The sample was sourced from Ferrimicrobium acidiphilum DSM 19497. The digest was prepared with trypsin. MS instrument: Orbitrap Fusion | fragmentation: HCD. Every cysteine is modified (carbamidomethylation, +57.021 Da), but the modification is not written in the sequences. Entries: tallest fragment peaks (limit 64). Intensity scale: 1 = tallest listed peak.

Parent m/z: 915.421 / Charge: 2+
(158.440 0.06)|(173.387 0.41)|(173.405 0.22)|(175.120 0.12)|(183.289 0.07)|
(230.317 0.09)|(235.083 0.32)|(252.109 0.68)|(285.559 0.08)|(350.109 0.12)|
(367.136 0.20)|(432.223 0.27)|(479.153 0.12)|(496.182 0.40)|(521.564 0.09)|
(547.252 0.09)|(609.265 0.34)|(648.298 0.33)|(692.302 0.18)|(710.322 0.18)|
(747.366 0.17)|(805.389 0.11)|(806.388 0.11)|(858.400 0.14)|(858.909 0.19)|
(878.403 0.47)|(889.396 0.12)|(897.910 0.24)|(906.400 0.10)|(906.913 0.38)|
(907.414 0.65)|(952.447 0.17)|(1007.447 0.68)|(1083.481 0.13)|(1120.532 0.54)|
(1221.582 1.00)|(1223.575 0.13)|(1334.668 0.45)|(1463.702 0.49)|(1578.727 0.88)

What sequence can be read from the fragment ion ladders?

The uncharged mass of the precursor at m/z 915.421 (2+) is 1828.827 Da.

We read the y series from the C-terminus, starting from water plus a proton (19.018):
y1 175.120: +156.102 = R
y3 432.223: +257.103 = tentatively A + W, or C(+57.02) + P, or E + Q, order unknown
y4 547.252: +115.029 = D
y5 648.298: +101.046 = T
y6 747.366: +99.068 = V
y7 878.403: +131.037 = M
y8 1007.447: +129.044 = E
y9 1120.532: +113.085 = L/I
y10 1221.582: +101.050 = T
y11 1334.668: +113.086 = L/I
y12 1463.702: +129.034 = E
y13 1578.727: +115.025 = D
Step from the final y ion to the whole peptide (MH+): 251.11 = tentatively H + N, order unknown

Stepping through the b ions from the N-terminus, beginning from a proton (1.007):
b2 252.109: +251.102 = tentatively H + N, order unknown
b3 367.136: +115.027 = D
b4 496.182: +129.046 = E
b5 609.265: +113.083 = L/I
b6 710.322: +101.057 = T
b8 952.447: +242.125 = tentatively E + L/I, or K + N, order unknown
b9 1083.481: +131.034 = M

Result: {251.102}DELTLEMVTD{257.103}R, incomplete where a mass is shown. Leu and Ile weigh the same, so both are written L.

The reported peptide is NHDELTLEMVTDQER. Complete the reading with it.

NH accounts for the 251.102 gap (calc. 251.102).
QE accounts for the 257.103 gap (calc. 257.101).
Its calculated mass is 1828.826 Da, and the precursor gives 1828.827.

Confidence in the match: 99%
Matched peaks: 175.120 is y1; 235.083 is b2-17; 252.109 is b2; 350.109 is b3-17; 367.136 is b3; 432.223 is y3; 479.153 is b4-17; 496.182 is b4; 547.252 is y4; 609.265 is b5; 648.298 is y5; 692.302 is b6-18; 710.322 is b6; 747.366 is y6; 805.389 is b7-18; 858.400 is y14^2+; 858.909 is y14^2+ 13C; 878.403 is y7; 906.913 is precursor-17^2+; 907.414 is precursor-17^2+ 13C; 952.447 is b8; 1007.447 is y8; 1083.481 is b9; 1120.532 is y9; 1221.582 is y10; 1334.668 is y11; 1463.702 is y12; 1578.727 is y13